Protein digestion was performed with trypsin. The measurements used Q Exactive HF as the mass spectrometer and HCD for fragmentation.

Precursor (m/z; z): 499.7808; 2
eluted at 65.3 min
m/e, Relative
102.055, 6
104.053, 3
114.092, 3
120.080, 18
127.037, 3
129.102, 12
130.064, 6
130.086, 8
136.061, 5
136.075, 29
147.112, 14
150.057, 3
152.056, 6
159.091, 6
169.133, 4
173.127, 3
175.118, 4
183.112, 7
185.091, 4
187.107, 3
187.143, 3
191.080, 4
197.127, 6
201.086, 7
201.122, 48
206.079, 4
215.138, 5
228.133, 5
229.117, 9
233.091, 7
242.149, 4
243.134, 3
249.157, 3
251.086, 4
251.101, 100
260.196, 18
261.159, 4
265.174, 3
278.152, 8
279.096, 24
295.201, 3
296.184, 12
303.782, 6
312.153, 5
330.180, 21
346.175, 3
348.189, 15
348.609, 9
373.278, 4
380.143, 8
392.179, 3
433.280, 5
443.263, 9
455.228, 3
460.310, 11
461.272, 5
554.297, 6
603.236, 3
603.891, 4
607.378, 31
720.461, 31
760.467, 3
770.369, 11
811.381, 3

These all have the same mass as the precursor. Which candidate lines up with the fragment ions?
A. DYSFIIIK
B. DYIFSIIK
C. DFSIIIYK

B

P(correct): 0.99
Assigned peaks: 120.080 is imm F, 129.102 is y1-H2O, 130.086 is y1-NH3, 136.075 is imm Y, 147.112 is y1, 173.127 is internal SI-CO, 183.112 is internal SI-H2O, 201.122 is internal SI, 251.101 is a2, 260.196 is y2, 261.159 is internal IF, 279.096 is b2, 330.180 is internal IFS-H2O, 348.189 is internal IFS, 373.278 is y3, 392.179 is b3, 460.310 is y4, 461.272 is internal IFSI, 607.378 is y5, 720.461 is y6